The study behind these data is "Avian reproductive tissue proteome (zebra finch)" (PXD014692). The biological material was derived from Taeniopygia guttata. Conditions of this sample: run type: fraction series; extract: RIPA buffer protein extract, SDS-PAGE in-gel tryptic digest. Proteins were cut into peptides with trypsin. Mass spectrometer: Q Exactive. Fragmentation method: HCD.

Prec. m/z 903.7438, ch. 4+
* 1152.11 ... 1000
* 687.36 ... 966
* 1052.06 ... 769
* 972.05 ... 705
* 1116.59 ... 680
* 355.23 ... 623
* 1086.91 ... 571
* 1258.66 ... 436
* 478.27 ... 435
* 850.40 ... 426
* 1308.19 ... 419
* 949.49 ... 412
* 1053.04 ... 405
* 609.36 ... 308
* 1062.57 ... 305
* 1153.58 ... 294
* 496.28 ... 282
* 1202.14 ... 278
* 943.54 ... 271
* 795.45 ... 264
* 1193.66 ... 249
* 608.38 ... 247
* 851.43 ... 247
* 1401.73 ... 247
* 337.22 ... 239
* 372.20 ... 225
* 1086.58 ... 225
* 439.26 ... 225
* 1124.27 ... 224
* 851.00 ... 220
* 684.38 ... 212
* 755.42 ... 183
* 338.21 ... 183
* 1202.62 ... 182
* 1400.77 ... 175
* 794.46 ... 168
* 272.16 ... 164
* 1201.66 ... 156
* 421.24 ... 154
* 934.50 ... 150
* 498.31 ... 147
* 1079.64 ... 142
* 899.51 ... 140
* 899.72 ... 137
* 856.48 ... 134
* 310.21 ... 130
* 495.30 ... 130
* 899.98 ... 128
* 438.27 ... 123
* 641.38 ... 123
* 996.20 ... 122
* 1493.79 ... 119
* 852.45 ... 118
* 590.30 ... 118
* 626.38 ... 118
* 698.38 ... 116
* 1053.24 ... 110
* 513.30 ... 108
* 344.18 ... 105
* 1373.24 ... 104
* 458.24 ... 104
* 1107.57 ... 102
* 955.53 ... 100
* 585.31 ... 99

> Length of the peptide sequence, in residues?
It has 32 residues.

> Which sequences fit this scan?
QLITGLWGKVNVAEC(+57.02)GGEALARLLIVYPWTQR
Confidence: secure

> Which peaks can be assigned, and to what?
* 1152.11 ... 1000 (y20++)
* 687.36 ... 966 (y5)
* 1052.06 ... 769 (y18++)
* 972.05 ... 705 (y17++)
* 1116.59 ... 680 (y19++)
* 355.23 ... 623 (b3)
* 1086.91 ... 571 (y29+++ isotope)
* 1258.66 ... 436 (y22++)
* 478.27 ... 435 (n/a)
* 850.40 ... 426 (n/a)
* 1308.19 ... 419 (y23++)
* 949.49 ... 412 (y7)
* 1053.04 ... 405 (n/a)
* 609.36 ... 308 (b6-NH3)
* 1062.57 ... 305 (y8)
* 1153.58 ... 294 (n/a)
* 496.28 ... 282 (b5-NH3)
* 1202.14 ... 278 (n/a)
* 943.54 ... 271 (y16++)
* 795.45 ... 264 (b7-NH3)
* 1193.66 ... 249 (b11-NH3)
* 608.38 ... 247 (b6-H2O)
* 851.43 ... 247 (n/a)
* 1401.73 ... 247 (n/a)
* 337.22 ... 239 (b3-H2O)
* 372.20 ... 225 (int. WGK)
* 1086.58 ... 225 (y29+++)
* 439.26 ... 225 (b4-NH3)
* 1124.27 ... 224 (y30+++)
* 851.00 ... 220 (n/a)
* 684.38 ... 212 (n/a)
* 755.42 ... 183 (b14++)
* 338.21 ... 183 (b3-NH3)
* 1202.62 ... 182 (n/a)
* 1400.77 ... 175 (n/a)
* 794.46 ... 168 (b7-H2O)
* 272.16 ... 164 (int. ITG)
* 1201.66 ... 156 (n/a)
* 421.24 ... 154 (n/a)
* 934.50 ... 150 (n/a)
* 498.31 ... 147 (n/a)
* 1079.64 ... 142 (b10-NH3)
* 899.51 ... 140 (n/a)
* 899.72 ... 137 (n/a)
* 856.48 ... 134 (n/a)
* 310.21 ... 130 (n/a)
* 495.30 ... 130 (b5-H2O)
* 899.98 ... 128 (n/a)
* 438.27 ... 123 (b4-H2O)
* 641.38 ... 123 (n/a)
* 996.20 ... 122 (y26+++)
* 1493.79 ... 119 (y26++)
* 852.45 ... 118 (b8-NH3)
* 590.30 ... 118 (y4)
* 626.38 ... 118 (b6)
* 698.38 ... 116 (n/a)
* 1053.24 ... 110 (n/a)
* 513.30 ... 108 (b5)
* 344.18 ... 105 (y5++)
* 1373.24 ... 104 (b26-NH3++)
* 458.24 ... 104 (int. TGLW)
* 1107.57 ... 102 (y19-H2O++)
* 955.53 ... 100 (n/a)
* 585.31 ... 99 (n/a)